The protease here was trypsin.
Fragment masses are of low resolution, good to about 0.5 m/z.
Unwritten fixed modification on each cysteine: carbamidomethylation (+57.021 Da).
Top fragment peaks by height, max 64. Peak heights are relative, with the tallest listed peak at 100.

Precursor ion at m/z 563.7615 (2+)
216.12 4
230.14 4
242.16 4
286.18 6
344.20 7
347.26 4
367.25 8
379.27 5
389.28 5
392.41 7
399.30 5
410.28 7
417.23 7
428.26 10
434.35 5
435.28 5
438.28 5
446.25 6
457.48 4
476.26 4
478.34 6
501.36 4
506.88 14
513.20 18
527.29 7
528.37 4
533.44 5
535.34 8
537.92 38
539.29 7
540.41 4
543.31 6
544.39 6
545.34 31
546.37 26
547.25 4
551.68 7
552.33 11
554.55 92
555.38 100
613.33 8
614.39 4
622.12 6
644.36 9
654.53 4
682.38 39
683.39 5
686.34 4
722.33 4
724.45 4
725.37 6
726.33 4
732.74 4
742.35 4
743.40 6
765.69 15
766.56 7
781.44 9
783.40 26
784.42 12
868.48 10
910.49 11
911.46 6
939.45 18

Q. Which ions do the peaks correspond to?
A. y3 = 367.25; y4 = 438.28; y5 = 539.29; y6 = 686.34; y7 = 783.40; y9++ = 506.88; y10++ = 535.34; b3 = 230.14; b4 = 344.20; b8-H2O = 742.35; b8-NH3 = 743.40; precursor-H2O++ = 554.55; y7 isotope = 784.42

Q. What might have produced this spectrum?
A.
  GGDNPFTAGYK - near certain, 99%

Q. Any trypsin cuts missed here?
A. Zero.

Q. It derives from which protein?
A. Caseinolytic peptidase B-like protein (A0A8W8KT93), residues 612 to 622; number of other genes with the same peptide: 2.

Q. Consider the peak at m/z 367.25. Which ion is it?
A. You are looking at y3 at m/z 367.25, which corresponds to the last 3 residues (GYK), charge 1+.

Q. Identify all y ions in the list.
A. y3, y4, y5, y6, y7, y9 and y10.